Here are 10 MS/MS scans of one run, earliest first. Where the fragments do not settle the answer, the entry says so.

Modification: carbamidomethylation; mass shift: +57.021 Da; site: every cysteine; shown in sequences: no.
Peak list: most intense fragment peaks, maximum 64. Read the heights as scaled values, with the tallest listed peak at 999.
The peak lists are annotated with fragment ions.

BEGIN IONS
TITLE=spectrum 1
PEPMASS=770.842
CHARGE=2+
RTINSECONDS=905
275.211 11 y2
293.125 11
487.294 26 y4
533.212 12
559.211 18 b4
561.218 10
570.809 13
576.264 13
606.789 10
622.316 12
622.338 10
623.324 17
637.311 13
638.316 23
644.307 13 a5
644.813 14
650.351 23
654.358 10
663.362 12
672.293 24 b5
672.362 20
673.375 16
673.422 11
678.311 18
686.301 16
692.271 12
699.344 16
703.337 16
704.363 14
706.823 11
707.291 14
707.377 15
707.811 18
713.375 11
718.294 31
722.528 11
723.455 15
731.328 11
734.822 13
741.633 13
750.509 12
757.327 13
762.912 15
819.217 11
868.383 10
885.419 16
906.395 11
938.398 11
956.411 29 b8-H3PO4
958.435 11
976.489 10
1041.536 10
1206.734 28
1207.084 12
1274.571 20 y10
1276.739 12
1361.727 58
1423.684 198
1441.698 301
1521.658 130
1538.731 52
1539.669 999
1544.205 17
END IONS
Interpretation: HEYELNST[+79.9663]PDKK (tentative); alternatively HEYELNS[+79.9663]TPDKK (tentative)
Too few site-determining ions to place the modification firmly.
Source protein: Protein TASOR (TASOR, Q9UK61); Species: Homo sapiens

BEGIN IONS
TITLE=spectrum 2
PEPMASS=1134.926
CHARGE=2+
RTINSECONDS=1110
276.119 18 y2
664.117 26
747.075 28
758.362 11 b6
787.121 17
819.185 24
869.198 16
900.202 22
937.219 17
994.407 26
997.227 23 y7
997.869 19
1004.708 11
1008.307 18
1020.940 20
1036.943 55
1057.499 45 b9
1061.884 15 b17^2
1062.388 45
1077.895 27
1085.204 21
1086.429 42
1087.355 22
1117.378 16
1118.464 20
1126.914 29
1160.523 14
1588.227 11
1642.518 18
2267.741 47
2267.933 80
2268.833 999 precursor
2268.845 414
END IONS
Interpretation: LEKEEEEGISQES[+79.9663]S[+79.9663]EEEQ (doubtful); alternatively LEKEEEEGIS[+79.9663]QESS[+79.9663]EEEQ (doubtful); alternatively LEKEEEEGIS[+79.9663]QES[+79.9663]SEEEQ (doubtful)
Too few site-determining ions to place the modification firmly.
Source protein: High mobility group protein HMG-I/HMG-Y (HMGA1, P17096); Species: Homo sapiens

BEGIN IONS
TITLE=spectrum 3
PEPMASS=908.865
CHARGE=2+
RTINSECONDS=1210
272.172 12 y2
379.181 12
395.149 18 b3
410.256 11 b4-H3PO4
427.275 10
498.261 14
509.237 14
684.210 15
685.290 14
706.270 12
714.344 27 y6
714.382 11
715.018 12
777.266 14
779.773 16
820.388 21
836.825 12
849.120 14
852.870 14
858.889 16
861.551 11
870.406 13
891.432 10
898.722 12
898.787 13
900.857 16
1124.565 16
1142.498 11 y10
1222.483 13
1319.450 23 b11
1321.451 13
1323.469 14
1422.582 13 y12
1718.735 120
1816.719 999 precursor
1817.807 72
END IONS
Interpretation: RAS[+79.9663]IS[+79.9663]EPSDTDPEPR (leaning); alternatively RAS[+79.9663]ISEPS[+79.9663]DTDPEPR (doubtful)
Too few site-determining ions to place the modification firmly.
Source protein: Serine/threonine-protein kinase 11-interacting protein (STK11IP, Q8N1F8); Species: Homo sapiens

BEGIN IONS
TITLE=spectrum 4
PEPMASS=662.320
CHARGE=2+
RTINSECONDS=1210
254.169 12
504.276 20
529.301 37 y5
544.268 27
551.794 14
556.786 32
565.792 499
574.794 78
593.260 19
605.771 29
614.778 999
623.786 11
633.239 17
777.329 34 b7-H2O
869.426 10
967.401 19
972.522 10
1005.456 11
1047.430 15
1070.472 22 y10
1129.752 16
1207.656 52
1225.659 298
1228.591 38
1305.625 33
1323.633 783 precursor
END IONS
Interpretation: RPSSTS[+79.9663]VPLGDK (doubtful); alternatively RPSS[+79.9663]TSVPLGDK (doubtful); alternatively RPSST[+79.9663]SVPLGDK (doubtful); alternatively RPS[+79.9663]STSVPLGDK (doubtful)
Too few site-determining ions to place the modification firmly.

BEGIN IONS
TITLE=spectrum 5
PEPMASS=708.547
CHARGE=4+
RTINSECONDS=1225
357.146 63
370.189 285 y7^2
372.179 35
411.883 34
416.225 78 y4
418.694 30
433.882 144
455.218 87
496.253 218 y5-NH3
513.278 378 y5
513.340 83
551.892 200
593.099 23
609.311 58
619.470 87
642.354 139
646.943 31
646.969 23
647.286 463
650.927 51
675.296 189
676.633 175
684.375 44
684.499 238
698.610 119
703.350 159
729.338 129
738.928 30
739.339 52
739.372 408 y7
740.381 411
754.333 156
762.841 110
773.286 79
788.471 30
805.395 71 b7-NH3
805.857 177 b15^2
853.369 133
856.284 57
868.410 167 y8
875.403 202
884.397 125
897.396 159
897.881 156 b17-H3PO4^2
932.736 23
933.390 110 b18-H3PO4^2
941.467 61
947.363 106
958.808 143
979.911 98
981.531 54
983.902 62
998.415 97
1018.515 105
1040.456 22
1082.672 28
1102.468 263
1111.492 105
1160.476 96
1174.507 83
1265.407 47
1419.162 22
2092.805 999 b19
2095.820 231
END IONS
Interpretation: RREEGPPPPS[+79.9663]PDGASS[+79.9663]DAEPEPPSGR (tentative); alternatively RREEGPPPPS[+79.9663]PDGAS[+79.9663]SDAEPEPPSGR (doubtful); alternatively RREEGPPPPSPDGAS[+79.9663]S[+79.9663]DAEPEPPSGR (doubtful)
Too few site-determining ions to place the modification firmly.

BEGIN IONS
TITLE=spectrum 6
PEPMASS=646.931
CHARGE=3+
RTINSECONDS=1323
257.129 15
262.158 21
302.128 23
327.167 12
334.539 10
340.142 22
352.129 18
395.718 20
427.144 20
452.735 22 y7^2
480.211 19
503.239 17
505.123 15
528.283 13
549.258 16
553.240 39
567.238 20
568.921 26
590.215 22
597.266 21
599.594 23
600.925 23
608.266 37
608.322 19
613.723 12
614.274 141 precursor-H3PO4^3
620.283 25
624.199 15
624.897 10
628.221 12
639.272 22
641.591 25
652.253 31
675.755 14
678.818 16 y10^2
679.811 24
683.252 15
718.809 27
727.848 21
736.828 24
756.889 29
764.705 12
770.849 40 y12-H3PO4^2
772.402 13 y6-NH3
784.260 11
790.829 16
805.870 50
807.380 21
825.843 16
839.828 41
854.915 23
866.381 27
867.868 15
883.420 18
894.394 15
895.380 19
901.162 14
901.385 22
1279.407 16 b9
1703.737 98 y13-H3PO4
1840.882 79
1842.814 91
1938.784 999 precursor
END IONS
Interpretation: HYS[+79.9663]DHWEDERLESR (leaning); alternatively HY[+79.9663]SDHWEDERLESR (doubtful)
Too few site-determining ions to place the modification firmly.
Source protein: Histone-lysine N-methyltransferase SETD2 (SETD2, Q9BYW2); Species: Homo sapiens

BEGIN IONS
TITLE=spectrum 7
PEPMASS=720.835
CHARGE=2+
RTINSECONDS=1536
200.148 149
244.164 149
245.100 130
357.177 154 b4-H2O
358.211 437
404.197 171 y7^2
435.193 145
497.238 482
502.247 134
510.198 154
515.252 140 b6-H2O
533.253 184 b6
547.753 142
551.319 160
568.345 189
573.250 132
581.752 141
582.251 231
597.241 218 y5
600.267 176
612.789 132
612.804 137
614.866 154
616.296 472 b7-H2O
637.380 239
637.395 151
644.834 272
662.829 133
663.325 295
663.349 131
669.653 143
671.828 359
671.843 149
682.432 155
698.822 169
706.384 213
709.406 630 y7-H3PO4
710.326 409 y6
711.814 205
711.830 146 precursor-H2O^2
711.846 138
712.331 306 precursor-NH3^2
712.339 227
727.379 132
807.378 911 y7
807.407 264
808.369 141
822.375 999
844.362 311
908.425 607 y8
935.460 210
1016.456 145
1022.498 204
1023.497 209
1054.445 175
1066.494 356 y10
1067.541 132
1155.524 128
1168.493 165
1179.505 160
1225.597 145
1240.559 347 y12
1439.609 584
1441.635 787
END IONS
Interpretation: SLSSSATPLSS[+79.9663]PAR (leaning); alternatively SLSSSATPLS[+79.9663]SPAR (doubtful)
Too few site-determining ions to place the modification firmly.
Source protein: Proline-rich protein 36 (PRR36, Q9H6K5); Species: Homo sapiens

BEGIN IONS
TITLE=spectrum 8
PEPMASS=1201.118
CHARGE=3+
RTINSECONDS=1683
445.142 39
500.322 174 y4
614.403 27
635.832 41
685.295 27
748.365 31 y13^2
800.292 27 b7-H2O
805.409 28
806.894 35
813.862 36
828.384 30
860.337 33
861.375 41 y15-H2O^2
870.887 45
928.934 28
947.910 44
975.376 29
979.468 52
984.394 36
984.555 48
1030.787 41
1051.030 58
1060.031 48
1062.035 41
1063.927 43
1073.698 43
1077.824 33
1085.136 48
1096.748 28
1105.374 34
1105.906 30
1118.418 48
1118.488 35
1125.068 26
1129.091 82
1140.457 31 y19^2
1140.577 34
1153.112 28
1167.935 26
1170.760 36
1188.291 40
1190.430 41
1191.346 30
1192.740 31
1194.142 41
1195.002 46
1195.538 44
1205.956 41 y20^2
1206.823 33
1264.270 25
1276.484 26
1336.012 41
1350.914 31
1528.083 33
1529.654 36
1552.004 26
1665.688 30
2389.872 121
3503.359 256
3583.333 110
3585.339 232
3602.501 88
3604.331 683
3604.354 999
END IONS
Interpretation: EVEEDSEDEEMS[+79.9663]EDEEDDSS[+79.9663]GEEVVIPQKK (doubtful); alternatively EVEEDSEDEEMS[+79.9663]EDEEDDS[+79.9663]SGEEVVIPQKK (doubtful); alternatively EVEEDSEDEEMSEDEEDDS[+79.9663]S[+79.9663]GEEVVIPQKK (doubtful)
Too few site-determining ions to place the modification firmly.

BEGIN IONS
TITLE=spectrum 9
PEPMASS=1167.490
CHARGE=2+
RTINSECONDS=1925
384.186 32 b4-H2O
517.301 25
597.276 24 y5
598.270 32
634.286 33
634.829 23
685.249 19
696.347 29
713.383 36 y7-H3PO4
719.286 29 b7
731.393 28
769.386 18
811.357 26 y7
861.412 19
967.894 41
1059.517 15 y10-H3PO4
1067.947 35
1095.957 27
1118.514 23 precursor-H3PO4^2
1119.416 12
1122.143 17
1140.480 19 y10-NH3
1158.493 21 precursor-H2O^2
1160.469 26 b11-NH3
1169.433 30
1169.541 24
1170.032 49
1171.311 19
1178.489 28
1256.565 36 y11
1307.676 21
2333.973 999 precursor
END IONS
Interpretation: SNSLDDSTEEVQSMDVS[+79.9663]PVSK (tentative); alternatively SNSLDDSTEEVQSMDVSPVS[+79.9663]K (doubtful); alternatively SNSLDDSTEEVQS[+79.9663]MDVSPVSK (doubtful)
Too few site-determining ions to place the modification firmly.
Source protein: MAP7 domain-containing protein 2 (MAP7D2, Q96T17); Species: Homo sapiens

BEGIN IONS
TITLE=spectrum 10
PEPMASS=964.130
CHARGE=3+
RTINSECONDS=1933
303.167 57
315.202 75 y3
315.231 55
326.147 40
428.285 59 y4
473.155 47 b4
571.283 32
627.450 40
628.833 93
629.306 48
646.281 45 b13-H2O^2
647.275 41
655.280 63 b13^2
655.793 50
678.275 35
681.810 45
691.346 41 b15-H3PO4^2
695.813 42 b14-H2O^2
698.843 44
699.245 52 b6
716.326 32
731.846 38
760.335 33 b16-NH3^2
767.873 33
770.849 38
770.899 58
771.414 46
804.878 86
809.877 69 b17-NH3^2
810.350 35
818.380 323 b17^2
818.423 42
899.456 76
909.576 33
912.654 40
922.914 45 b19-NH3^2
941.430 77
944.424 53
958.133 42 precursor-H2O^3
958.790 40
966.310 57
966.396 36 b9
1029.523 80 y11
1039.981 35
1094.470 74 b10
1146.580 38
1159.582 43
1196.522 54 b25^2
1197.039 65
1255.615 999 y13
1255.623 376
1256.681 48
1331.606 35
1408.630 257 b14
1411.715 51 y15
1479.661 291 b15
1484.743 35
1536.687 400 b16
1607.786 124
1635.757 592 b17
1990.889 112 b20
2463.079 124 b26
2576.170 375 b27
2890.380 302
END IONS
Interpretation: HAPS[+79.9663]PEPAVQGTGVAGVPEESGDAAAIPAK (fairly confident)
Modifications: phosphorylation on S4; Calculated monoisotopic mass: 2889.3546 Da; Share of listed intensity explained: 64%; Source protein: Uracil-DNA glycosylase (UNG, P13051); Species: Homo sapiens

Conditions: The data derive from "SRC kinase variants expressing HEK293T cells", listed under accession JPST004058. The sample material stems from Homo sapiens. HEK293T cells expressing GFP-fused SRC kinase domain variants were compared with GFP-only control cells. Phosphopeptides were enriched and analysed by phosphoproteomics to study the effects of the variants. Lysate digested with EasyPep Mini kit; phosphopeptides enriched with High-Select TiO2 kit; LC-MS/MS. Sample conditions: strain: HEK293T; material: cell lysate; extract: TiO2 phosphopeptide enrichment; genotype: GFP only (control). Proteolytic enzyme: trypsin.